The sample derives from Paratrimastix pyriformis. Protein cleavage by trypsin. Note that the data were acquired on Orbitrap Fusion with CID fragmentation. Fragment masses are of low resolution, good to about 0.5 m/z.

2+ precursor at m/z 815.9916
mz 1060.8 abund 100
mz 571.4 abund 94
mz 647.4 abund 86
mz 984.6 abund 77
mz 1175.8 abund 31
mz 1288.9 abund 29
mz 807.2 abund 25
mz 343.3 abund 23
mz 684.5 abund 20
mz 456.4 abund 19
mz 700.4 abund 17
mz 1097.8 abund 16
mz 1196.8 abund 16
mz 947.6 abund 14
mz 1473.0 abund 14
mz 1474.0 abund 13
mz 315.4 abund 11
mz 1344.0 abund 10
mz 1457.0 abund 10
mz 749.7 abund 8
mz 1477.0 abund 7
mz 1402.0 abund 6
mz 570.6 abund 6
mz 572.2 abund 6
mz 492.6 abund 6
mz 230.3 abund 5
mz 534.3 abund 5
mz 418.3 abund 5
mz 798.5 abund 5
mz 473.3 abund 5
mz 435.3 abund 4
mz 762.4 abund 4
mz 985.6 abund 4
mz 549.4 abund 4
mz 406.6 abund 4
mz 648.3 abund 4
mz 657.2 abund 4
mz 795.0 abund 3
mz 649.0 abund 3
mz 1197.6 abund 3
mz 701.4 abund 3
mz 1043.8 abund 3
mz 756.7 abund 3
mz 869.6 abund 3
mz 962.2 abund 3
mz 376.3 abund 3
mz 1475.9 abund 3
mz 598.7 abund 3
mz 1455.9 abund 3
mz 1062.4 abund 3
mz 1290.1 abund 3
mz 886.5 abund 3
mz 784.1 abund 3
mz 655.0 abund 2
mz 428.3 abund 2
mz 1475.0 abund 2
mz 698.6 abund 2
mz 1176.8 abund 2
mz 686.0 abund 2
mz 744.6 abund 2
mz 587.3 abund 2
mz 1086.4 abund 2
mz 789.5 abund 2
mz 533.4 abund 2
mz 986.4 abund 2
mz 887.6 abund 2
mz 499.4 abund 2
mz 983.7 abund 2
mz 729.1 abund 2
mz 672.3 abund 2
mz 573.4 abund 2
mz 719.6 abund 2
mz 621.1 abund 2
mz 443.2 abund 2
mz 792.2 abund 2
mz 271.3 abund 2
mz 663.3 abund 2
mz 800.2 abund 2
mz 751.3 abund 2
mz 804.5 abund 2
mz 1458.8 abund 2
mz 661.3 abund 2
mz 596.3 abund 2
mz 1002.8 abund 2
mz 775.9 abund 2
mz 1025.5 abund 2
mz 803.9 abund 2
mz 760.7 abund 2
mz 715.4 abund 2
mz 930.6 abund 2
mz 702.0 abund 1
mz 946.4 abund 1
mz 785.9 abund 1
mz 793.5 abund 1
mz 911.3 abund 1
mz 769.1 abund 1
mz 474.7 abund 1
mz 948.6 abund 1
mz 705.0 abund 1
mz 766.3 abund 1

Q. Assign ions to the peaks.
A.
y(9): 1060.8
b(3): 571.4
y(5): 647.4
b(7): 984.6
y(10): 1175.8
y(11): 1288.9
prec-H2O++: 807.2
b(1): 343.3
b(4): 684.5
b(2): 456.4
b(8): 1097.8
b(9): 1196.8
y(8): 947.6
a(1): 315.4
b(10): 1344.0
b(11): 1457.0
b(3) isotope: 572.2
y(4): 534.3
y(3)-NH3: 418.3
y(3): 435.3
y(6): 762.4
b(7) isotope: 985.6
y(5) isotope: 648.3
y(9)-NH3: 1043.8
b(6): 869.6
y(10) isotope: 1176.8
y(6)-H2O: 744.6
y(8) isotope: 948.6

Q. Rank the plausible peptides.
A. (tmt)-LIDIQGDIVFIR [99%]

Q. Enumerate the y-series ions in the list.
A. y3, y4, y5, y6, y8, y9, y10 and y11.

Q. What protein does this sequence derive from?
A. Dolichyl-diphosphooligosaccharide--protein glycosyltransferase subunit 1 (PAPYR_1777, A0ABQ8UTC9), residues 84 to 95.

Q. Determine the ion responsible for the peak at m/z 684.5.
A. mz=684.5; ion=b(4); description=the first 4 residues (LIDI), charge 1+